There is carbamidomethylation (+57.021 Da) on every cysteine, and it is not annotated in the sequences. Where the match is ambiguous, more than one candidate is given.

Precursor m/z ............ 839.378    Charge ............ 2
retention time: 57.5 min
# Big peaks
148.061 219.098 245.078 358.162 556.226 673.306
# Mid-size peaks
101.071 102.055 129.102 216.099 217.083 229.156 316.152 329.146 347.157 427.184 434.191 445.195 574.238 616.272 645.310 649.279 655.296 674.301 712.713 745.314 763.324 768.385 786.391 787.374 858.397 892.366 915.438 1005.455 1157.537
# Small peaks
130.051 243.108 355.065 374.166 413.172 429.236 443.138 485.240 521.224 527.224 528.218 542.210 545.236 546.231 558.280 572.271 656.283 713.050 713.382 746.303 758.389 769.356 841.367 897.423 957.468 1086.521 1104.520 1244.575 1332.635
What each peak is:
  245.078 b2
  219.098 y2
  673.306 b6
  556.226 b5-H2O
  148.061 y1
  358.162 b3
  574.238 b5
  786.391 b7
  655.296 b6-H2O
  763.324 y7
  1005.455 y9
  217.083 a2
  915.438 b8
  101.071 immonium Q
  445.195 b4
  216.099 int QS
  347.157 y3
  427.184 b4-H2O
  1157.537 b10
  892.366 y8
  745.314 y7-H2O
  329.146 y3-H2O
  645.310 a6
  434.191 y4
  102.055 immonium E
  316.152 int SEV
  768.385 b7-H2O
  649.279 y6
  374.166 int SSQA
  521.224 y5
  243.108 int NQ
  429.236 int LSEV
  746.303 y7-NH3
  130.051 y1-H2O
  1104.520 y10
  1244.575 b11
  897.423 b8-H2O
  485.240 int LENQ
Sequence: DELSEVLENQSSQAE
Confidence in the match: 99%
Close rivals: none
Modified residues: none
Chemical formula: C67H108N18O32
Monoisotopic mass: 1676.7377 Da
Share of listed intensity explained: 75%
Bonds covered: 13 of 14
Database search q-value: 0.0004
Organism: Homo sapiens
Measured neutral mass: 1676.741 Da

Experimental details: The sample comes from Homo sapiens. Sample conditions: genotype: wild type. Was there a digestion step? No, the peptides were measured without protease treatment. Note that the instrument was Orbitrap Exploris 480.